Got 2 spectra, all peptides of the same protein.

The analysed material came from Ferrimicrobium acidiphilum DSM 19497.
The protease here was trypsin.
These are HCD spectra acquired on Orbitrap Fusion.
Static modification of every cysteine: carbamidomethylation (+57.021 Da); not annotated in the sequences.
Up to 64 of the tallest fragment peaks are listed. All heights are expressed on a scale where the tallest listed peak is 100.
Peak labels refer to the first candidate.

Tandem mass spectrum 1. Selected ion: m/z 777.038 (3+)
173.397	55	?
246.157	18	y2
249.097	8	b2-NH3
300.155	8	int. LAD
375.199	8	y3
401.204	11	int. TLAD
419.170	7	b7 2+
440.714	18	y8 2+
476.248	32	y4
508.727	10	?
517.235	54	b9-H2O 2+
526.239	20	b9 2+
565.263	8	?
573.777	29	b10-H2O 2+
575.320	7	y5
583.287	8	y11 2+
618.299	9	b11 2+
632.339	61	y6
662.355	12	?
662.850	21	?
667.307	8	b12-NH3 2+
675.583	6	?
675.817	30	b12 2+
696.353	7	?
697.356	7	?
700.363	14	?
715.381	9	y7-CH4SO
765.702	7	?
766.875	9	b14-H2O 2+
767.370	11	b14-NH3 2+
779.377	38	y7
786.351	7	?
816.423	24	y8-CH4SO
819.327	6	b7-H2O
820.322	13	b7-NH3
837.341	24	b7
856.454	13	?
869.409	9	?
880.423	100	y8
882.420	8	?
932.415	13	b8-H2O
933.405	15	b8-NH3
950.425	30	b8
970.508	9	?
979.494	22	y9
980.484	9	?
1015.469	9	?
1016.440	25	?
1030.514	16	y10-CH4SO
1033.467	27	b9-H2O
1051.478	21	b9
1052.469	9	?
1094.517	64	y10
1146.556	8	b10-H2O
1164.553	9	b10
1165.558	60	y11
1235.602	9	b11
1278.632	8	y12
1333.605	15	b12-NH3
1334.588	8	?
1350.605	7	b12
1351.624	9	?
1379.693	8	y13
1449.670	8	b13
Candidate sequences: {"QHPSEEEITLADVTM(ox)GVTEAR": "secure"}

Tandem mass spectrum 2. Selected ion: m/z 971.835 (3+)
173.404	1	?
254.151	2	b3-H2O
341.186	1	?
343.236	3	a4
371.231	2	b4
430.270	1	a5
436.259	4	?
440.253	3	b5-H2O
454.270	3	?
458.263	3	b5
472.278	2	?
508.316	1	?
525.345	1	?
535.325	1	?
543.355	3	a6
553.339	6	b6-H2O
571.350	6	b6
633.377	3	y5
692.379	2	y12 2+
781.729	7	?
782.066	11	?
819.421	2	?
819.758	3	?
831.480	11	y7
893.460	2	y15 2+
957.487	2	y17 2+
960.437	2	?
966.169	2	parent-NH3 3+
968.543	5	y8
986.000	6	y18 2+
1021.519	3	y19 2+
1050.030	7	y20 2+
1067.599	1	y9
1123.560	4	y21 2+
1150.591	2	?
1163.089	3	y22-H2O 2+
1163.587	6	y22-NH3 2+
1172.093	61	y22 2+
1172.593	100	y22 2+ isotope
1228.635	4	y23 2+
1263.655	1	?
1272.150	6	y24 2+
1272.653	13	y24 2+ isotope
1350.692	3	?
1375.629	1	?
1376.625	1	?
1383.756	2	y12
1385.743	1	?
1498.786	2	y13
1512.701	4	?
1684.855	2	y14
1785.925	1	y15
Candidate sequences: {"LTGVSLPFGAGGATWDTTNVHPTPLTFR": "secure"}

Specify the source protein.
Orc1-like AAA ATPase domain-containing protein (FEAC_20330, A0A0D8FSQ2).

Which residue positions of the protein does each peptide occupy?
LTGVSLPFGAGGATWDTTNVHPTPLTFR (104-131), QHPSEEEITLADVTMGVTEAR (263-283).

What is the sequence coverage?
Covered: 49 of 398 residues = 12%.